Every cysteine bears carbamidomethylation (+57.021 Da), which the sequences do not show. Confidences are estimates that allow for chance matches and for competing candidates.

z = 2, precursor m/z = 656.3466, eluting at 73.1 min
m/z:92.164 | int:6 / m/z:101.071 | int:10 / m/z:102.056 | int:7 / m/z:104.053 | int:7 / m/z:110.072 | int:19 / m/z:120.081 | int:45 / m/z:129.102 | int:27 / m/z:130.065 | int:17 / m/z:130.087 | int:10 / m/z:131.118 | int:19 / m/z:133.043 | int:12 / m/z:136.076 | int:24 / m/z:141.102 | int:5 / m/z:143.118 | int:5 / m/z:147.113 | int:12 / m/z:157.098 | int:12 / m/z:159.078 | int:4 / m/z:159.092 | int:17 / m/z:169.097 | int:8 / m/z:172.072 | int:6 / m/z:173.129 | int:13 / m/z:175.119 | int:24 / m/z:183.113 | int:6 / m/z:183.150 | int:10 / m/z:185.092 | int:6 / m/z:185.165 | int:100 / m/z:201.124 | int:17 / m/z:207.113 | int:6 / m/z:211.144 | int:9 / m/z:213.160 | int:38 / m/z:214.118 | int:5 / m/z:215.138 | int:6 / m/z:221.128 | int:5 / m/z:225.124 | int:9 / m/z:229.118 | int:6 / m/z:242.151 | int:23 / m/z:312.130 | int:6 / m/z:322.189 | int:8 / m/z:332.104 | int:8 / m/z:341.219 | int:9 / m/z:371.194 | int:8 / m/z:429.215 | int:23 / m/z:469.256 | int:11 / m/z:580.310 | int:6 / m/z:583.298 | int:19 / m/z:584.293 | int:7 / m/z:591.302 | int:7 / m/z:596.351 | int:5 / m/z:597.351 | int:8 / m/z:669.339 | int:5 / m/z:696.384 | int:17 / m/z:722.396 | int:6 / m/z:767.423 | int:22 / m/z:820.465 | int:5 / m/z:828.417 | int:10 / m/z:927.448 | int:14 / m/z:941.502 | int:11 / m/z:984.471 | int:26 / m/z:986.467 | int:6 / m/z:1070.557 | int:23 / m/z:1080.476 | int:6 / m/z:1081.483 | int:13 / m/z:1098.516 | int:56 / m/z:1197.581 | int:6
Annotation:
imm. F 120.081
imm. C(cam) 133.043
internal NG 172.072
y(1) 175.119
a(2) 185.165
b(2) 213.160
internal VN 214.118
y(2) 322.189
internal NGC 332.104
y(3) 469.256
y(4) 583.298
y(5) 696.384
y(6) 767.423
y(7) 927.448
y(8) 984.471
y(9)-NH3 1081.483
y(9) 1098.516
y(10) 1197.581
Proposed sequence: LVNGCALNFFR via the M+1 peak
Match confidence: 90%
Alternatives: LQELTFLYER (5%)
Another sequence also explains some of the peaks.
Modifications: only the fixed ones
Elemental formula: C59H91N17O15S
Bond coverage: 10 of 10
Precursor neutral mass: 1310.679 Da (M+1 peak)
Residues the ladder does not order: none

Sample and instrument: organism=Mus musculus. Experimental condition: material: brain tryptic digest; dose: 100 ng peptide injected. Digestion: trypsin. Run on Q Exactive, fragmented with HCD.